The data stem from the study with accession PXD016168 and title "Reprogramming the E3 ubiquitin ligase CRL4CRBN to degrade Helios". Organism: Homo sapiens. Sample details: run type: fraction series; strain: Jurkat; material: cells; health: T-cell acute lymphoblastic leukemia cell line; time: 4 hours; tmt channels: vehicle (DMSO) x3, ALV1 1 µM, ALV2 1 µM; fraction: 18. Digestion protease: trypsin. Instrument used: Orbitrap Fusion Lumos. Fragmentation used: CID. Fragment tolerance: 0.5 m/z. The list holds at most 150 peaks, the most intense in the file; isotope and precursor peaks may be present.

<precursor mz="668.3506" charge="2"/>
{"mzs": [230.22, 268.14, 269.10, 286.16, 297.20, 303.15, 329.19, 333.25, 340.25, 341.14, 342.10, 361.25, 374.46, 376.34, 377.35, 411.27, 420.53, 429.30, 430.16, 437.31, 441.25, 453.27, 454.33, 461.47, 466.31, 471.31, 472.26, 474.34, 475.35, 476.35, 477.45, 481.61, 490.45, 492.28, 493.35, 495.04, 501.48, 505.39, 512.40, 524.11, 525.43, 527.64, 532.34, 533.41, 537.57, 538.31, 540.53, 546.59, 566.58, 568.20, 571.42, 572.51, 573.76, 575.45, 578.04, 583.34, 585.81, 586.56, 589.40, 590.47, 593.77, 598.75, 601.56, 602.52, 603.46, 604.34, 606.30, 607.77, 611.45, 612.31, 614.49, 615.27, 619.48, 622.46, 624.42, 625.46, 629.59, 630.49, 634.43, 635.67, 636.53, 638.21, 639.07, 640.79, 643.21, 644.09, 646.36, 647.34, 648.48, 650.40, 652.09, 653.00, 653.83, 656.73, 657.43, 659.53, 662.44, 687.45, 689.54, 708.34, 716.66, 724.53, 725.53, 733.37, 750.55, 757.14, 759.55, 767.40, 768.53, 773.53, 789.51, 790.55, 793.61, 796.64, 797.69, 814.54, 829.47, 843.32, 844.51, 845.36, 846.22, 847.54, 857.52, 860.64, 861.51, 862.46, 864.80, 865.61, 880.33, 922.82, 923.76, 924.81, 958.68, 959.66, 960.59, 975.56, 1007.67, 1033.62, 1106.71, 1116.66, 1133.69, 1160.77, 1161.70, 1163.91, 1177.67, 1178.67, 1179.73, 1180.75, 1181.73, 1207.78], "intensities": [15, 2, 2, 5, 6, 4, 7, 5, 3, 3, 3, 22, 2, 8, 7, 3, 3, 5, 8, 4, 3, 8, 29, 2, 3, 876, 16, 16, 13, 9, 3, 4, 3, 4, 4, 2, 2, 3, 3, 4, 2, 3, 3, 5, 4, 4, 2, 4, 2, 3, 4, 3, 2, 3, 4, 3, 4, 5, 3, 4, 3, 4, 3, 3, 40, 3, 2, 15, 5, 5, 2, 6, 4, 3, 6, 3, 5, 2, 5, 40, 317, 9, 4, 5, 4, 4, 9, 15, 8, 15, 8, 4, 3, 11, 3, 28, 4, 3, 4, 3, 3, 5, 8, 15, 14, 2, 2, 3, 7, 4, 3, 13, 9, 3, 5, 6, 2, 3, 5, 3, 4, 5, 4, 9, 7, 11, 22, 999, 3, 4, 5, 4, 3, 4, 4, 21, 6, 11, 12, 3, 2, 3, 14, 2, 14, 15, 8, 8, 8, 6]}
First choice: [+229.1629]-MLEFDPAQR, 99%
Modifications: a TMT 6/10/11-plex tag on the N-terminus; Theoretical neutral mass: 1334.6856 Da; Error: +0.8 ppm; Intensity explained: 65%; Protein's organism: Homo sapiens; Order not fixed by the main ion series: L2-E3, F4-D5, P6-R9
Explained peaks: {"361.25": "b1", "454.33": "y4-NH3", "471.31": "y4", "472.26": "y4 M+1", "603.46": "b3", "604.34": "b3 M+1", "659.53": "p-H2O++", "865.61": "b5", "975.56": "y8"}